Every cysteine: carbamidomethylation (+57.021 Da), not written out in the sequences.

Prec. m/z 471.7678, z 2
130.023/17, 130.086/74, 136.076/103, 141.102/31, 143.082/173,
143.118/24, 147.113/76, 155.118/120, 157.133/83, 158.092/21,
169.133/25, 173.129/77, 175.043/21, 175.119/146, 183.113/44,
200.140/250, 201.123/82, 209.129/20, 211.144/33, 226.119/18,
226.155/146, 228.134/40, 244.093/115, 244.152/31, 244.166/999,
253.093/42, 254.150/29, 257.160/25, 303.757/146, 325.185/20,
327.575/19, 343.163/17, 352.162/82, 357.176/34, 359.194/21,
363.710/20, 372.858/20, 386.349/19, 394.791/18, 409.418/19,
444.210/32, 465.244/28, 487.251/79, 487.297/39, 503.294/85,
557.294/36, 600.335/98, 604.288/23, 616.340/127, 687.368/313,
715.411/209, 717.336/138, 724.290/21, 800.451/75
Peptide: AALSLQDPK
Match confidence: 99%
Elemental formula: C41H71N11O14 | Theoretical neutral mass: 941.5182 Da | Precursor mass error: +3.0 ppm | Explained intensity: 53% | Bond coverage: 7 of 8 | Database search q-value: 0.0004 | Source protein: Nestin (NES, F6YXF3) | Residues: 379-387 | Measured neutral mass: 941.521 Da
Labelled peaks:
y1-NH3 130.086
b2 143.082
y1 147.113
int(LS-CO) 173.129
int(LS-H2O) 183.113
int(LS) 201.123
y2-H2O 226.155
int(QD) 244.093
y2 244.166
b4-H2O 325.185
int(LQD) 357.176
y3 359.194
int(SLQD) 444.210
y4 487.251
y5 600.335
y6 687.368
y7 800.451

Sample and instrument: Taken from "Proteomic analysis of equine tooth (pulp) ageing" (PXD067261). organism=Equus caballus. The sample: material: dental pulp of cheek tooth; extract: guanidine hydrochloride extract. Digestion was done with trypsin. Mass spectrometer: Q Exactive HF.